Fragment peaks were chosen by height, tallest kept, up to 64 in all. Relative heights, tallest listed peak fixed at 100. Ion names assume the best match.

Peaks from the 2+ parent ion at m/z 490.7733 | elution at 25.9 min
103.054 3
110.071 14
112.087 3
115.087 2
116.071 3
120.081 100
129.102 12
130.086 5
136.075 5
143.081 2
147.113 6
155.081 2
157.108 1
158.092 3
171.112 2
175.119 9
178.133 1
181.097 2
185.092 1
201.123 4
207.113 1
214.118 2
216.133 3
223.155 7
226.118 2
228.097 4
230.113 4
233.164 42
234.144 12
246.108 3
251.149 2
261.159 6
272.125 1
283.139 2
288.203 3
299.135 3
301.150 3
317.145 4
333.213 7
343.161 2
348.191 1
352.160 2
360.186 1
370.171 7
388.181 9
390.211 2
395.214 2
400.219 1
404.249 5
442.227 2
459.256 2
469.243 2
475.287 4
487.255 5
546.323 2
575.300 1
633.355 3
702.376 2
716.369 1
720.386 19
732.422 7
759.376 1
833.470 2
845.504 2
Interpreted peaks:
| m/z | ion |
|---|---|
| 147.113 | y1 +K |
| 234.144 | y2 +S |
| 333.213 | y3 +V |
| 404.249 | y4 +A |
| 475.287 | y5 +A |
| 546.323 | y6 +A |
| 633.355 | y7 +S |
| 720.386 | y8 +S |
| 833.470 | y9 +L |
| 261.159 | b2 +FL |
| 348.191 | b3 +S |
| 129.102 | y1-H2O |
| 130.086 | y1-NH3 |
| 216.133 | y2-H2O |
| 702.376 | y8-H2O |
| 233.164 | a2 |
| 115.087 | int(AA-CO) |
| 143.081 | int(AA) |
| 171.112 | int(AV) |
| 201.123 | int(LS) |
| 214.118 | int(AAA) |
| 228.097 | int(SSA-H2O) |
| 230.113 | int(SAA) |
| 246.108 | int(SSA) |
| 301.150 | int(SAAA) |
| 317.145 | int(SSAA) |
| 120.081 | F immonium |
Candidate: FLSSAAAVSK [almost certain]
Mods: none | Formula: C44H73N11O14 | Error: -1.8 ppm | Explained intensity: 69% | Bonds covered: 9 of 9 | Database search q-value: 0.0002 | Organism: Homo sapiens | Observed mass: 979.532 Da | Residues the ladder does not order: none

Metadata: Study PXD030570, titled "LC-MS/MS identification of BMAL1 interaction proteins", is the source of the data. Sample origin: Homo sapiens. Pull-down proteins separated by gel; bands excised and in-gel digested; nanoLC (Easy nLC 1000) coupled to Q Exactive, data-dependent acquisition, MS1 resolution 70,000, m/z 300–1600. Peptides were produced with trypsin as the protease. Peptides were fragmented with HCD and the spectra were recorded on Q Exactive.